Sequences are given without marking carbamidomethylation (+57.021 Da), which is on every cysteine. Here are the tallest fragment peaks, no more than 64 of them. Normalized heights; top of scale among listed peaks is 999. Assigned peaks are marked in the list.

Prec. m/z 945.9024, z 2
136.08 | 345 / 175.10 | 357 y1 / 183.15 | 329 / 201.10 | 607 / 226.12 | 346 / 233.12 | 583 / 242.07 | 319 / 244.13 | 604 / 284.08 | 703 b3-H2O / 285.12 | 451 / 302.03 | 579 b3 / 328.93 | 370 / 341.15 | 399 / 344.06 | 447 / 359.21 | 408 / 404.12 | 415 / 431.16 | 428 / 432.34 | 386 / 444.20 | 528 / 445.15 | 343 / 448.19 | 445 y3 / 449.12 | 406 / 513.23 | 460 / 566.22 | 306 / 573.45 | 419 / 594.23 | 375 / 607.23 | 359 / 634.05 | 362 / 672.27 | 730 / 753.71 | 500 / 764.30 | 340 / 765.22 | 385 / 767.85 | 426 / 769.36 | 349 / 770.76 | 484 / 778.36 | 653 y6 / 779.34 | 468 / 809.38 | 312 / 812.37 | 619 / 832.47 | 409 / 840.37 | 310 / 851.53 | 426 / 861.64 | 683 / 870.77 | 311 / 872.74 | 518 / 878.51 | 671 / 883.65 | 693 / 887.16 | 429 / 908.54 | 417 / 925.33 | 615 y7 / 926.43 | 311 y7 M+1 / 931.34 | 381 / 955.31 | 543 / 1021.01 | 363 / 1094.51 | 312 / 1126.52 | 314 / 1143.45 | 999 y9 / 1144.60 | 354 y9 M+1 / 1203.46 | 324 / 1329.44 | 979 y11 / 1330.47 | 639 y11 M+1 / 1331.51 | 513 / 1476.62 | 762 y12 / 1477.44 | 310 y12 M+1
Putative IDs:
1. EGDIFGESMFSNECIR: 99%
Modified residues: only the fixed ones
Error: -1.1 ppm
Bonds covered: 8 of 15
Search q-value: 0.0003
Organism: Trichodesmium erythraeum

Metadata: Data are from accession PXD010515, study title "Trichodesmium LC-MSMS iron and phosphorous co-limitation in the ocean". The sample is from Trichodesmium erythraeum IMS101. Conditions of this sample: strain: IMS101. Protein cleavage by trypsin. Acquired on Orbitrap Fusion. Expect fragment mass errors of up to 0.5 m/z.